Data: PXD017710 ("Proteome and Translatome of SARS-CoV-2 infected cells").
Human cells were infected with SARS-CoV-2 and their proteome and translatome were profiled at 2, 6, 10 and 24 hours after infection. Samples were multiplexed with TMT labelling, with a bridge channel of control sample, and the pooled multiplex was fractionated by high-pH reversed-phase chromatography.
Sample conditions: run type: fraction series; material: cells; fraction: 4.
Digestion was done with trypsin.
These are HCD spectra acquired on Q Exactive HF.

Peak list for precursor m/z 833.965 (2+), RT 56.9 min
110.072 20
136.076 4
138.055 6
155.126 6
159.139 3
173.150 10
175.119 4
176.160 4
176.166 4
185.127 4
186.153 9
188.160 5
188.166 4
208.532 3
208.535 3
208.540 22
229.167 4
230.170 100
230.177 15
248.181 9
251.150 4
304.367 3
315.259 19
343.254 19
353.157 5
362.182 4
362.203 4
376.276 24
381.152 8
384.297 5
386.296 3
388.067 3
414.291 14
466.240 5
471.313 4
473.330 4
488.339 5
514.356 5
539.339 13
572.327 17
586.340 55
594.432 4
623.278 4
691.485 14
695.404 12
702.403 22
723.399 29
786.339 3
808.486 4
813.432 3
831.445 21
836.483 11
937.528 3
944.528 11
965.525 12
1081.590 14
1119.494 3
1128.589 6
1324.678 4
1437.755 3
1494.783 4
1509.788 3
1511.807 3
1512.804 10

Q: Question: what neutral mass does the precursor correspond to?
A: 1665.915 Da, calculated as (m/z − 1.00728) × 2.

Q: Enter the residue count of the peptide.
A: Residues: 10.

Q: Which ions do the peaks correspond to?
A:
230.170  intact tag
586.340  b4
723.399  b5
376.276  y1
702.403  y3
831.445  y4
110.072  H immonium
343.254  b1
315.259  a1
1081.590  y6
414.291  b2
539.339  y2
965.525  b7
695.404  a5
836.483  b6
944.528  y5
381.152  internal AGDH
1128.589  b8
136.076  Y immonium
471.313  b3
808.486  a6
1324.678  y9
362.203  b5 2+
251.150  internal HI
813.432  y4-H2O
937.528  a7
386.296  a2

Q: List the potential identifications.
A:
  [+229.1629]-LAGDHIEYYK[+229.1629] - 0.99

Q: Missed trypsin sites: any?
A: Zero.